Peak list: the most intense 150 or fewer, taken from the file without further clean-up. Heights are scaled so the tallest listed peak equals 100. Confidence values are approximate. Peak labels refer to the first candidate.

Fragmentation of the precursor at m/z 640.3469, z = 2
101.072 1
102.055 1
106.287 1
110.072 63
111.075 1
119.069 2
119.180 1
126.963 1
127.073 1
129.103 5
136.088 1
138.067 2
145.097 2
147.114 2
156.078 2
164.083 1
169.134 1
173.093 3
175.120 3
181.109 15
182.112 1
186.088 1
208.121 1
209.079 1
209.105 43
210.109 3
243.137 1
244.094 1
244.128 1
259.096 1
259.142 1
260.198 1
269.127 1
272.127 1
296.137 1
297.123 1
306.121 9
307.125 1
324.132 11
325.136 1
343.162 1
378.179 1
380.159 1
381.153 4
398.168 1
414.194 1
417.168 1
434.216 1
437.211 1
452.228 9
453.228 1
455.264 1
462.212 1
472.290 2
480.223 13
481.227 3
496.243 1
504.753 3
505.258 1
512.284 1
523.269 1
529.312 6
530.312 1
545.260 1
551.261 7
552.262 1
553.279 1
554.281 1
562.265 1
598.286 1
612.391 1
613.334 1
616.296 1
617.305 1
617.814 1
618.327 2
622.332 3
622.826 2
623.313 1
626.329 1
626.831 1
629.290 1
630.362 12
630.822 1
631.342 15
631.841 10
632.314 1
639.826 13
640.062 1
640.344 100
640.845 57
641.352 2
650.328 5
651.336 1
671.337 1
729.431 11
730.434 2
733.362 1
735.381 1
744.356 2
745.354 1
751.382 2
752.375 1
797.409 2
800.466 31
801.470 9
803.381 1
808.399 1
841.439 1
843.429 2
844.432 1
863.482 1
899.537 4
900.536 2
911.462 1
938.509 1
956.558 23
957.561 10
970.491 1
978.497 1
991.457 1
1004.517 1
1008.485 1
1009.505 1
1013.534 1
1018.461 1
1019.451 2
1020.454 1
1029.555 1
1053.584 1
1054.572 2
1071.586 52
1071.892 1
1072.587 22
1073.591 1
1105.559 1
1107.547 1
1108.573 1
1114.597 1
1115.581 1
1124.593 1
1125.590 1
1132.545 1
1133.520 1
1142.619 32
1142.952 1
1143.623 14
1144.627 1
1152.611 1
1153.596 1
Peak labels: 175.120 y1 +R | 472.290 y4 +PVT | 529.312 y5 +G | 630.362 y6 +T | 729.431 y7 +V | 800.466 y8 +A | 899.537 y9 +V | 956.558 y10 +G | 1071.586 y11 +D | 1142.619 y12 +A | 209.105 b2 +HA | 324.132 b3 +D | 381.153 b4 +G | 480.223 b5 +V | 551.261 b6 +A | 650.328 b7 +V | 751.382 b8 +T | 808.399 b9 +G | 1004.517 b11 +PV | 259.142 y2-NH3 | 455.264 y4-NH3 | 512.284 y5-NH3 | 613.334 y6-NH3 | 1053.584 y11-H2O | 306.121 b3-H2O | 462.212 b5-H2O | 632.314 b7-H2O | 733.362 b8-H2O | 181.109 a2 | 296.137 a3 | 452.228 a5 | 523.269 a6 | 622.332 a7 | 631.342 p-H2O++ | 640.344 p++ | 244.094 internal ADG | 272.127 internal DGV | 343.162 internal ADGV | 110.072 imm H | 111.075 imm H 13C | 182.112 a2 13C | 210.109 b2 13C | 307.125 b3-H2O 13C | 325.136 b3 13C | 453.228 a5 13C | 481.227 b5 13C | 530.312 y5 13C | 552.262 b6 13C | 631.841 p-H2O++ 13C | 640.845 p++ 13C | 651.336 b7 13C | 730.434 y7 13C | 801.470 y8 13C | 900.536 y9 13C | 957.561 y10 13C | 1072.587 y11 13C | 1073.591 y11 13C2 | 1143.623 y12 13C | 1144.627 y12 13C2
Leading candidate: HADGVAVTGPVTR
Assignment confidence: 0.99
Modified residues: none | Calculated mass: 1278.6680 Da | Mass error: +8.7 ppm | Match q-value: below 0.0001 | Stretches of unproven order: P10-V11

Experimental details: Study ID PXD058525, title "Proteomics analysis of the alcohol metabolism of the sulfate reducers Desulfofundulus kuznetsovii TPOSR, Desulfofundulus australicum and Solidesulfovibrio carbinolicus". The sample: material: cells; genotype: wild type; treatment: electron donor: ethanol; dose: 20 mM; medium: sulfate basal medium with cobalt and vitamin B12; time: mid-exponential phase. The enzyme used for digestion was trypsin. Data were collected with HCD fragmentation on Orbitrap Exploris 480.